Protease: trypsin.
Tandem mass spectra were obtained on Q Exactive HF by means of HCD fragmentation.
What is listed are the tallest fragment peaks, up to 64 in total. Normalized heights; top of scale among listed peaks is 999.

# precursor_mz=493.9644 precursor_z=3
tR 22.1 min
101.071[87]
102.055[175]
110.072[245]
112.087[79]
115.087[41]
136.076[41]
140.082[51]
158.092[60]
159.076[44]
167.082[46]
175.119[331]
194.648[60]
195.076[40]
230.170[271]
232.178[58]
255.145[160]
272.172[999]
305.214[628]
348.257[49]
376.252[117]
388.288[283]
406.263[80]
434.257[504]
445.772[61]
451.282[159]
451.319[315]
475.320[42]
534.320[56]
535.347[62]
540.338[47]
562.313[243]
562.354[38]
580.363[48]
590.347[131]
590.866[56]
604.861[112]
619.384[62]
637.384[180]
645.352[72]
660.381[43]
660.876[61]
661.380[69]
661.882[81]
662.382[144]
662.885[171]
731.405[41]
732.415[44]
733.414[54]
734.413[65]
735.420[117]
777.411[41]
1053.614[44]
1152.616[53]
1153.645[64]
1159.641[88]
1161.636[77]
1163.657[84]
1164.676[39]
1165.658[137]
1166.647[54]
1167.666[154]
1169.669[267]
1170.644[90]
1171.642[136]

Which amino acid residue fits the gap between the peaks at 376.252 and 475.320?
Between the peaks lies a gap of 99.068, matching valine (V), for which the residue mass is 99.068.

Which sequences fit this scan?
[+304.2071]-AVDK[+304.2071]GEPR (confident, 99%)

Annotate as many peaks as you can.
imm. E at 102.055; imm. R-NH3 at 112.087; y1-NH3 at 158.092; y1 at 175.119; y2-NH3 at 255.145; y2 at 272.172; cleaved tag at 305.214; a1 at 348.257; b1 at 376.252; y5²⁺ at 445.772; b2 at 475.320; b5²⁺ at 540.338; a3 at 562.354; b3 at 590.347; b6²⁺ at 604.861